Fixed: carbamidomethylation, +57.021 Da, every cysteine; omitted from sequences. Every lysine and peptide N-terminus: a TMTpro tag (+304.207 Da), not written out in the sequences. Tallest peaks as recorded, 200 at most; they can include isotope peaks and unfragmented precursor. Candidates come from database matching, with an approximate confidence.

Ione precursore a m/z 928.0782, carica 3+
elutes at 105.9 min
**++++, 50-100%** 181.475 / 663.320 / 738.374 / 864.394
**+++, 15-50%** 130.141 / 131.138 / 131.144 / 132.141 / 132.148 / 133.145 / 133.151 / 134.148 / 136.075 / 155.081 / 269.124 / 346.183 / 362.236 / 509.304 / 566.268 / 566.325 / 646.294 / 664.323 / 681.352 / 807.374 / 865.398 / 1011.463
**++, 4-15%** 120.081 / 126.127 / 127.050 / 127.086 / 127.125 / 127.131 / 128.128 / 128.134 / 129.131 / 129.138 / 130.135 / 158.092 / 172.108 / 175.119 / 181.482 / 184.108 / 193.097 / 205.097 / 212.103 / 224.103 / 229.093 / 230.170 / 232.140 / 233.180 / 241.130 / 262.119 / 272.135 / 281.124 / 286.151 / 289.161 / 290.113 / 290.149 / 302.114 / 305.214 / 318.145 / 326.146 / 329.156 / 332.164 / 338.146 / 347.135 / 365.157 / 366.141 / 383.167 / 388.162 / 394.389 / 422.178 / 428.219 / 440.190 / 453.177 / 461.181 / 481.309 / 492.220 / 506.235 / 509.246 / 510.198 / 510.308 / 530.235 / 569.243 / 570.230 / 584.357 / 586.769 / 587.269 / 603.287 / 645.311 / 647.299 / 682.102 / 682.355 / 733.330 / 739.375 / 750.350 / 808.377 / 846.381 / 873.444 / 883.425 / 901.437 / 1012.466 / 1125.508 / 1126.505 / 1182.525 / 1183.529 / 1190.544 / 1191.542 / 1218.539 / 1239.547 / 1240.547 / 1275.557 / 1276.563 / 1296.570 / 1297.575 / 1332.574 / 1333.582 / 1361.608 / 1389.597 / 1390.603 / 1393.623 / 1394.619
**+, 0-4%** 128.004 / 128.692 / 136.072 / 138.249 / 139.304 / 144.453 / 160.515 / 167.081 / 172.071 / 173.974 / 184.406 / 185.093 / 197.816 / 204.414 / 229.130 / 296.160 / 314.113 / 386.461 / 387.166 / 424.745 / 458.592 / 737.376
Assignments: 175.119 -> y1 | 232.140 -> y2 | 289.161 -> y3 | 346.183 -> y4 | 509.246 -> y5 | 566.268 -> y6 | 663.320 -> y7 | 332.164 -> y7++ | 750.350 -> y8 | 807.374 -> y9 | 864.394 -> y10 | 1011.463 -> y11 | 506.235 -> y11++ | 1125.508 -> y12 | 1182.525 -> y13 | 1239.547 -> y14 | 1296.570 -> y15 | 1393.623 -> y16 | 362.236 -> b1 | 509.304 -> b2 | 566.325 -> b3 | 681.352 -> b4 | 738.374 -> b5 | 901.437 -> b6 | 1218.539 -> b9 | 1275.557 -> b10 | 1332.574 -> b11 | 1389.597 -> b12 | 158.092 -> y1-NH3 | 272.135 -> y3-NH3 | 329.156 -> y4-NH3 | 492.220 -> y5-NH3 | 646.294 -> y7-NH3 | 733.330 -> y8-NH3 | 846.381 -> y10-H2O | 883.425 -> b6-H2O | 481.309 -> a2 | 873.444 -> a6 | 1190.544 -> a9 | 1361.608 -> a12 | 127.086 -> int. GP-CO | 155.081 -> int. GP | 167.081 -> int. SP-H2O | 172.071 -> int. GN | 185.093 -> int. SP | 205.097 -> int. FG | 212.103 -> int. GGP | 229.093 -> int. GGN | 262.119 -> int. NF | 269.124 -> int. GGGP | 318.145 -> int. PGY | 383.167 -> int. PGGGN | 530.235 -> int. PGGGNF | 120.081 -> imm(F) | 136.075 -> imm(Y) | 305.214 -> whole tag | 126.127 -> tag reporter | 127.125 -> tag reporter | 127.131 -> tag reporter | 128.128 -> tag reporter | 128.134 -> tag reporter | 129.131 -> tag reporter | 129.138 -> tag reporter | 130.135 -> tag reporter | 130.141 -> tag reporter | 131.138 -> tag reporter | 131.144 -> tag reporter | 132.141 -> tag reporter | 132.148 -> tag reporter | 133.145 -> tag reporter | 133.151 -> tag reporter | 134.148 -> tag reporter | 510.308 -> b2 13C | 647.299 -> y7-NH3 13C | 664.323 -> y7 13C | 682.355 -> b4 13C | 739.375 -> b5 13C | 808.377 -> y9 13C | 865.398 -> y10 13C | 1012.466 -> y11 13C | 1126.505 -> y12 13C | 1183.529 -> y13 13C | 1191.542 -> a9 13C | 1240.547 -> y14 13C | 1276.563 -> b10 13C | 1297.575 -> y15 13C | 1333.582 -> b11 13C | 1390.603 -> b12 13C | 1394.619 -> y16 13C
Hits: {"GFGDGYN[Ammonia-loss]GYGGGPGGGNFGGSPGYGGGR": "70%"}
Observed mass: 2781.213 Da

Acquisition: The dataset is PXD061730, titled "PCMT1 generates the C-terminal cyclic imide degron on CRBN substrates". The study covers Homo sapiens and Mus musculus. The sample: run type: fraction series; material: hippocampus; tmt channels: wild type and Crbn knockout mice (4 each); fraction: 10. enzyme=trypsin. Run on Orbitrap Eclipse, fragmented with HCD.